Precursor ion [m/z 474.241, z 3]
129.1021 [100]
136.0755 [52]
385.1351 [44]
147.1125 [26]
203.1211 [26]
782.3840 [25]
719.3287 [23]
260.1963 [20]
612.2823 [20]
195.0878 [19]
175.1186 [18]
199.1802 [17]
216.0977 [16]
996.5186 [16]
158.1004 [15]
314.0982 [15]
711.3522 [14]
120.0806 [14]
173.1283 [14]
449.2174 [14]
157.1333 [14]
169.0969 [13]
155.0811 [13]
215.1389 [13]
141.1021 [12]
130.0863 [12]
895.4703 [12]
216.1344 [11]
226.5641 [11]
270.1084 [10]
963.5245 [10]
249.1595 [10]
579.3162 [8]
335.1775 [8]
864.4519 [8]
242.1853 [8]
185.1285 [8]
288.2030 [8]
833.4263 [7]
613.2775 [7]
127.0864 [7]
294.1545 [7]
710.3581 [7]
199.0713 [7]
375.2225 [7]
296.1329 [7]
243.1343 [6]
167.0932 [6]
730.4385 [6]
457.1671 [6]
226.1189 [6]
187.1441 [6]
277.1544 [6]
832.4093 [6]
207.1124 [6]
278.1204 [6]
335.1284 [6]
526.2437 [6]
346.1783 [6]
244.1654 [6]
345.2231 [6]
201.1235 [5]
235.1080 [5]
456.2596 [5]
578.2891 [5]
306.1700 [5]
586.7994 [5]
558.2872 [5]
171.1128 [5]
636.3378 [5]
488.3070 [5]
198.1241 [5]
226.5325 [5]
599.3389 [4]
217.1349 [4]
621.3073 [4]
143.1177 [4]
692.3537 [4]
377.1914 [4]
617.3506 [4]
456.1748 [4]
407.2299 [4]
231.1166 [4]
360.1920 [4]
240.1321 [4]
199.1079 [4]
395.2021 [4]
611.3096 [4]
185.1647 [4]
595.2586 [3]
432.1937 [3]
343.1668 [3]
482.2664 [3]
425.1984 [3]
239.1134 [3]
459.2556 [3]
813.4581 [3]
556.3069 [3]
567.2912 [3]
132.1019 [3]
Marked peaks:
147.1125 → y1+ +K
335.1775 → y3+ +GM
449.2174 → y4+ +N
612.2823 → y5+ +Y
711.3522 → y6+ +V
782.3840 → y7+ +A
895.4703 → y8+ +I
996.5186 → y9+ +T
567.2912 → y10++ +H
231.1166 → b2+ +MV
425.1984 → b4+ +GH
526.2437 → b5+ +T
710.3581 → b7+ +IA
129.1021 → y1-H2O+
130.0863 → y1-NH3+
432.1937 → y4-NH3+
595.2586 → y5-NH3+
558.2872 → y10-H2O++
586.7994 → y11-H2O++
636.3378 → y12-H2O++
692.3537 → b7-H2O+
203.1211 → a2+
294.1545 → internal VGH
296.1329 → internal GHT
395.2021 → internal VGHT
136.0755 → Y immonium
Peptide call: MVGHTIAVYNGMK
How sure: 99%
Mods: none
Molecular formula: C62H101N17O17S2
Calculated monoisotopic mass: 1419.7003 Da
Protein match: Small ribosomal subunit protein uS19 (rpsS, H9UD93)
Protein positions: 44-56
Observed mass: 1419.701 Da

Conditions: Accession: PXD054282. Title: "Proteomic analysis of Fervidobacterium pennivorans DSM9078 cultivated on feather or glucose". The sample is from Fervidobacterium pennivorans DSM 9078. Sample details: strain: DSM 9078; genome: CP003260. The protein sample was treated with trypsin for digestion. The instrument in this experiment was Orbitrap Exploris 480.